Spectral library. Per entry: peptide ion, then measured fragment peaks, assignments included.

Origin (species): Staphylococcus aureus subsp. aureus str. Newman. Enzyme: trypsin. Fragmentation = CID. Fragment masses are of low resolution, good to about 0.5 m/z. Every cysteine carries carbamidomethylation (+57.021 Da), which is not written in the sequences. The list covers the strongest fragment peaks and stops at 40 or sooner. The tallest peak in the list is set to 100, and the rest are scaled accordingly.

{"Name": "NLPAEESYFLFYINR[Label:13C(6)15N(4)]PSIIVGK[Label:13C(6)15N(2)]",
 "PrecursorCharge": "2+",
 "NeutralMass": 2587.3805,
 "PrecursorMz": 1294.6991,
 "ions": [[427.22, 6.92], [721.57, 3.81, "y7"], [960.90, 5.26], [1001.67, 18.80, "y9"], [1032.96, 8.39, "y17++"], [1034.66, 5.18, "b9-NH3"], [1052.60, 9.17], [1067.36, 4.31], [1096.99, 3.79], [1113.88, 4.69], [1114.85, 16.33, "y10"], [1136.86, 4.83, "a10"], [1147.68, 4.19, "b10-NH3"], [1164.97, 6.29], [1165.65, 3.97], [1172.81, 5.75], [1181.41, 100.00, "y20++"], [1182.33, 7.32], [1196.61, 3.59], [1237.98, 7.00, "y21++"], [1259.99, 4.73, "y11-H2O"], [1277.80, 32.23, "y11"], [1278.66, 7.86, "y11 13C"], [1424.93, 28.32, "y12"], [1425.99, 6.29, "y12 13C"], [1474.86, 4.75, "b12"], [1475.82, 3.67, "b12 13C"], [1538.06, 12.24, "y13"], [1539.08, 6.05, "y13 13C"], [1641.00, 4.12], [1642.00, 4.49], [1685.03, 11.22, "y14"], [1686.08, 6.56, "y14 13C"], [1708.41, 4.31], [1848.41, 3.81], [1849.31, 4.35], [1868.07, 9.78, "b15"], [1869.09, 7.29, "b15 13C"], [1935.01, 8.31, "y16"], [1936.07, 3.86, "y16 13C"]]}
Confidence: 99%

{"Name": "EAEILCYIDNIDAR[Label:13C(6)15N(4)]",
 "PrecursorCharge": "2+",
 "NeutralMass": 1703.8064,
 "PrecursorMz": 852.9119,
 "ions": [[371.21, 14.40, "y3"], [425.20, 12.21, "b4-H2O"], [529.44, 21.39], [556.36, 10.43, "b5"], [598.41, 14.14, "y5"], [705.47, 12.70], [713.43, 58.11, "y6"], [716.52, 11.05, "b6"], [756.51, 9.78], [776.54, 12.50], [807.55, 50.83], [808.51, 18.93], [826.53, 40.09, "y7"], [834.68, 12.08], [871.60, 10.08], [879.58, 9.09, "b7"], [906.57, 31.57], [907.67, 10.97], [928.72, 35.96], [929.65, 16.82], [989.60, 45.46, "y8"], [992.54, 19.14, "b8"], [999.71, 29.91], [1000.63, 13.38], [1012.57, 11.42], [1019.70, 11.35], [1128.76, 30.05], [1129.73, 9.68], [1132.74, 15.50], [1134.75, 11.15], [1148.79, 12.55], [1149.67, 100.00, "y9"], [1175.65, 12.87], [1178.13, 10.28], [1199.79, 10.71], [1248.80, 20.54], [1249.80, 13.21], [1262.73, 39.06, "y10"], [1334.70, 16.72, "b11"], [1375.89, 9.11, "y11"]]}
Confidence: 99%

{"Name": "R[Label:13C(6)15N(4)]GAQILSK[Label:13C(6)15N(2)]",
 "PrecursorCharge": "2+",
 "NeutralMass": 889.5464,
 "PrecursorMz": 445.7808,
 "ions": [[137.08, 11.75], [155.19, 5.52, "y1"], [175.12, 5.57], [224.19, 9.38, "b2"], [242.17, 23.28, "y2"], [246.18, 8.78], [261.23, 6.19], [317.27, 9.56], [332.04, 5.80], [345.36, 5.41], [355.38, 6.11, "y3"], [368.82, 6.14], [377.38, 5.28], [385.35, 14.44], [410.57, 5.87], [414.30, 8.28], [423.43, 45.53, "b4"], [424.34, 6.02, "b4 13C"], [427.52, 29.98], [428.35, 33.01], [429.27, 13.38], [430.34, 10.77], [433.37, 6.87], [436.60, 100.00, "parent-H2O++"], [437.37, 9.77], [439.10, 9.58], [501.37, 20.45], [508.36, 7.26], [535.58, 5.61], [536.57, 55.27, "b5"], [537.46, 9.39, "b5 13C"], [593.51, 7.09], [618.52, 11.85], [621.53, 10.42, "a6"], [648.59, 7.10], [649.52, 72.95, "b6"], [706.62, 10.53, "y7-H2O"], [718.65, 5.63, "b7-H2O"], [736.63, 41.70, "b7"], [754.68, 11.24]]}
Confidence: 99%